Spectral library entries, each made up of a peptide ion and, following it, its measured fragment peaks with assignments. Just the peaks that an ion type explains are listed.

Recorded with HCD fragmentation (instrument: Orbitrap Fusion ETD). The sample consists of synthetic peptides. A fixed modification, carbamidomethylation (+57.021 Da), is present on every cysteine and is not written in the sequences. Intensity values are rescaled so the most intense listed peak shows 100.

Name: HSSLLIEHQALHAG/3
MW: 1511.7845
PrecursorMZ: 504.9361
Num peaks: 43
102.055 8 E immonium
110.071 100 H immonium
129.066 3 y2-H2O
147.076 18 y2
173.128 3 int SL-CO
175.071 5 int SS
185.128 3 int AL
201.123 7 int SL
209.102 2 int HA
225.098 11 b2
267.109 2 int EH
284.134 12 y3
367.191 11 y7++
401.238 2 int SSLL
425.217 3 b4
450.242 16 b8-H2O++
459.246 10 b8++
468.256 10 y5
488.256 12 y9++
498.933 32 parent-H2O+++
499.261 12 parent-NH3+++
499.588 2 parent-NH3+++ isotope
510.300 3 a5
514.271 2 b9-H2O++
523.274 16 b9++
538.297 23 b5
544.798 3 y10++
549.787 10 b10-H2O++
558.793 48 b10++
579.291 9 y6-NH3
596.316 10 y6
601.341 14 y11++
606.331 11 b11-H2O++
615.335 29 b11++
644.858 7 y12++
651.379 9 b6
679.849 3 y13-NH3++
688.372 20 y13++
733.374 13 y7
780.422 11 b7
862.417 8 y8
863.412 8 y8 isotope
975.506 3 y9
Confidence: 99%

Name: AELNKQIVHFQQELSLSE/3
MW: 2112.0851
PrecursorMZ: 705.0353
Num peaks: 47
101.070 3 Q immonium
102.055 10 E immonium
110.071 10 H immonium
120.081 10 F immonium
130.050 12 y1-H2O
148.060 56 y1
173.093 8 a2
173.128 14 int LS-CO
183.113 5 int LS-H2O
201.087 24 b2
201.123 16 int LS
215.138 2 int EL-CO
217.082 22 y2-H2O
228.134 6 int LN
235.092 100 y2
243.134 4 int EL
258.108 8 int QE
270.146 2 b5-NH3++
288.156 2 int SLS
314.170 8 b3
330.164 2 y3-H2O
348.176 3 y3
413.194 2 int HFQ
417.200 2 y4-H2O
428.218 6 b4
590.833 3 b10++
654.858 13 b11++
684.373 9 b6
699.034 5 parent-H2O+++
710.380 5 b12-NH3++
718.883 21 b12++
774.417 5 b13-H2O++
774.900 14 b13-NH3++
783.408 58 b13++
797.458 7 b7
831.446 8 b14-NH3++
839.949 19 b14++
843.464 2 y14++
874.460 53 b15-H2O++
883.468 22 b15++
896.521 10 b8
930.997 2 b16-H2O++
931.508 5 b16-NH3++
1033.595 9 b9
1034.583 3 b9 isotope
1180.669 6 b10
1308.708 4 b11
Confidence: 99%